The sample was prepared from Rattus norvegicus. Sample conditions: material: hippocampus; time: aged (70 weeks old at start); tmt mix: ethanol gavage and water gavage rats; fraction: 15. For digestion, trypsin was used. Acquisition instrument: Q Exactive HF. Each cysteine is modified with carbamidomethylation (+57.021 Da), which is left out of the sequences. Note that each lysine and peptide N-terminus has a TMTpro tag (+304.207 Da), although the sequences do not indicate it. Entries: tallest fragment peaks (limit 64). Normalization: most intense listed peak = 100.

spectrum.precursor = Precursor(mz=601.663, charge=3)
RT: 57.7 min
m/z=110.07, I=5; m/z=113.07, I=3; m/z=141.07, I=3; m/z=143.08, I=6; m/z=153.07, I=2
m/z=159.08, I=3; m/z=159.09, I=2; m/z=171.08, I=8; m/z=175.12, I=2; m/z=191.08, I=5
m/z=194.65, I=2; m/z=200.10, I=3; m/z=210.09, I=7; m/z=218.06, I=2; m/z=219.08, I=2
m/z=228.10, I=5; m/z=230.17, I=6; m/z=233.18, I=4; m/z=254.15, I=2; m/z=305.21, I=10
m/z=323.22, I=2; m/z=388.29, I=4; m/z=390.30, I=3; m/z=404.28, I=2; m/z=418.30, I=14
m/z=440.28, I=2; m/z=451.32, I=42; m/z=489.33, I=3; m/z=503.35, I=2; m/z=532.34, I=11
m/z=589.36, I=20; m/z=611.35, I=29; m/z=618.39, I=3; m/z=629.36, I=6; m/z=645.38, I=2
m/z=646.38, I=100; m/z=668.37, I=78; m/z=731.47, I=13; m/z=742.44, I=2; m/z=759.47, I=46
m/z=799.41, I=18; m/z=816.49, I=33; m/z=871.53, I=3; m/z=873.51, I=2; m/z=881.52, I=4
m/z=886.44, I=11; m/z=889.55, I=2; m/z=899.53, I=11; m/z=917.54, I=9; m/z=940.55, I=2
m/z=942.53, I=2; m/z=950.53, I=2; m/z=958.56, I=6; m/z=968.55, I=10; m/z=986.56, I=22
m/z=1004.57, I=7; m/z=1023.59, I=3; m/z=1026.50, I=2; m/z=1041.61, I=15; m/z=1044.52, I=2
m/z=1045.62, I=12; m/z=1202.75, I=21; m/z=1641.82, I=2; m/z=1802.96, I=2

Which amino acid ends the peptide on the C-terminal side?
Lysine, written K.

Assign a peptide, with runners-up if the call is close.
LNGGLGTSMGCK [99%]

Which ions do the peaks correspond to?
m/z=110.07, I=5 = none; m/z=113.07, I=3 = none; m/z=141.07, I=3 = internal-GT-H2O; m/z=143.08, I=6 = none; m/z=153.07, I=2 = none
m/z=159.08, I=3 = internal-GT; m/z=159.09, I=2 = none; m/z=171.08, I=8 = none; m/z=175.12, I=2 = none; m/z=191.08, I=5 = internal-SM-CO
m/z=194.65, I=2 = none; m/z=200.10, I=3 = none; m/z=210.09, I=7 = none; m/z=218.06, I=2 = internal-GC; m/z=219.08, I=2 = internal-SM
m/z=228.10, I=5 = none; m/z=230.17, I=6 = none; m/z=233.18, I=4 = none; m/z=254.15, I=2 = none; m/z=305.21, I=10 = cleaved tag
m/z=323.22, I=2 = none; m/z=388.29, I=4 = none; m/z=390.30, I=3 = a1; m/z=404.28, I=2 = none; m/z=418.30, I=14 = b1
m/z=440.28, I=2 = none; m/z=451.32, I=42 = y1; m/z=489.33, I=3 = none; m/z=503.35, I=2 = none; m/z=532.34, I=11 = b2
m/z=589.36, I=20 = b3; m/z=611.35, I=29 = y2; m/z=618.39, I=3 = a4; m/z=629.36, I=6 = b4-NH3; m/z=645.38, I=2 = none
m/z=646.38, I=100 = b4; m/z=668.37, I=78 = y3; m/z=731.47, I=13 = a5; m/z=742.44, I=2 = b5-NH3; m/z=759.47, I=46 = b5
m/z=799.41, I=18 = y4; m/z=816.49, I=33 = b6; m/z=871.53, I=3 = none; m/z=873.51, I=2 = none; m/z=881.52, I=4 = none
m/z=886.44, I=11 = y5; m/z=889.55, I=2 = a7; m/z=899.53, I=11 = b7-H2O; m/z=917.54, I=9 = b7; m/z=940.55, I=2 = none
m/z=942.53, I=2 = none; m/z=950.53, I=2 = none; m/z=958.56, I=6 = none; m/z=968.55, I=10 = none; m/z=986.56, I=22 = b8-H2O
m/z=1004.57, I=7 = b8; m/z=1023.59, I=3 = none; m/z=1026.50, I=2 = y7-H2O; m/z=1041.61, I=15 = none; m/z=1044.52, I=2 = y7
m/z=1045.62, I=12 = none; m/z=1202.75, I=21 = none; m/z=1641.82, I=2 = none; m/z=1802.96, I=2 = precursor

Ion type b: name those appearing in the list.
b1, b2, b3, b4, b5, b6, b7 and b8.

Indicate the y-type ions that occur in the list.
y1, y2, y3, y4, y5 and y7.

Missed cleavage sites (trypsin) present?
No missed sites.

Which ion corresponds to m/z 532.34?
Ion b2 is the peak at m/z 532.34: the first 2 residues (LN), charge 1+.